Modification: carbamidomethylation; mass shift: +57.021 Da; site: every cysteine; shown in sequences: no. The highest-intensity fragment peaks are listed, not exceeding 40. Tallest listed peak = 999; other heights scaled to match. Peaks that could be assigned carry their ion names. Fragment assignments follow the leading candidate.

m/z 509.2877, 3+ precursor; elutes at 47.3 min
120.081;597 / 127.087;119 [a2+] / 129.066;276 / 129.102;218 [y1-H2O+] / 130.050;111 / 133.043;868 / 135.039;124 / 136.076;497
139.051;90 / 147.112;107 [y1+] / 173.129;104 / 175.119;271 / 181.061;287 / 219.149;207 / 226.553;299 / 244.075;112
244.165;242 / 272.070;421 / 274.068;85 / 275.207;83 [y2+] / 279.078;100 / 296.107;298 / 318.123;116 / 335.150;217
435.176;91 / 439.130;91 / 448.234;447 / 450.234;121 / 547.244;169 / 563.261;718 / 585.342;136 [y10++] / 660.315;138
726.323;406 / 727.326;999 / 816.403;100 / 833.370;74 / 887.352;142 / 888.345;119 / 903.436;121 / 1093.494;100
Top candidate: GPTTPEAEEILIKK
Estimated confidence: low, 60%
Other contenders: anything else [low, 40%]
Measured neutral mass: 1524.841 Da

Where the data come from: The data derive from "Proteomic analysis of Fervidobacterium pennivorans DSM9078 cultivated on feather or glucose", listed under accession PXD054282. The sample under study is from Fervidobacterium pennivorans DSM 9078. Experimental condition: strain: DSM 9078; genome: CP003260. Protease for the digest: trypsin. Instrument of acquisition: Orbitrap Exploris 480.